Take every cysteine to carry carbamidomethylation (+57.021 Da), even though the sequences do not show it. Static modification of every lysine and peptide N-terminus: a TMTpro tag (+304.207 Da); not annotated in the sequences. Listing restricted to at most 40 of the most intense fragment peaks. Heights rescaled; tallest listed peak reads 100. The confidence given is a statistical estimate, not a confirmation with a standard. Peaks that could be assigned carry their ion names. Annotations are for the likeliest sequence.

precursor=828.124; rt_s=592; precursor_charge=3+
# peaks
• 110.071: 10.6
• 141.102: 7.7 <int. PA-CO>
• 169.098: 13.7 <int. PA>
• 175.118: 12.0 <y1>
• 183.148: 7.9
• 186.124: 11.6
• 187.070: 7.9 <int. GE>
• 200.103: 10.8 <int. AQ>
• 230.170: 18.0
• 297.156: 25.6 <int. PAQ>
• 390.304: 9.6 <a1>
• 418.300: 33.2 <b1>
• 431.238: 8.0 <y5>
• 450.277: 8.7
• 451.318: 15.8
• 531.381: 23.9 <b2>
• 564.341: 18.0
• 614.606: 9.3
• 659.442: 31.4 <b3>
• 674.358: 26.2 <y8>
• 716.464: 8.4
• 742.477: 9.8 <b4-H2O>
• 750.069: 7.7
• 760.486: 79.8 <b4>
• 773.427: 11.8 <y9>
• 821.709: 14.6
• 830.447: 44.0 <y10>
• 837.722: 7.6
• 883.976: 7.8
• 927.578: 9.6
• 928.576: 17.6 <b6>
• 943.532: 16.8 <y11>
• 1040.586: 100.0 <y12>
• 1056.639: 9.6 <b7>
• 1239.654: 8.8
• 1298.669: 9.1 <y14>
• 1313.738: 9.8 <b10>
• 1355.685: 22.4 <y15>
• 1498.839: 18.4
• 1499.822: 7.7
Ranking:
1) LLQTPAQAGEEPLGVGSVAAGGR 0.99
PTMs: only the fixed ones
Chemical formula: C101[13C]7H181N29[15N]2O35
Calculated monoisotopic mass: 2481.3512 Da
Bonds covered: 16 of 22
Species: Homo sapiens
Termini: one end was not made by the enzyme

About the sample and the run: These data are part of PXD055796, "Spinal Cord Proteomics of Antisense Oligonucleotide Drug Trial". Sample source (organism): Homo sapiens. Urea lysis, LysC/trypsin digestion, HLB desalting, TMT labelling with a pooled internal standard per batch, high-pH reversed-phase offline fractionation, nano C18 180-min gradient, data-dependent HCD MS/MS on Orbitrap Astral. Recorded for this sample: run type: fraction series; material: spinal cord tissue; extract: high-pH reversed-phase peptide fraction; fraction: 87. The enzyme used for digestion was trypsin. How were the spectra acquired? On Orbitrap Astral, using HCD.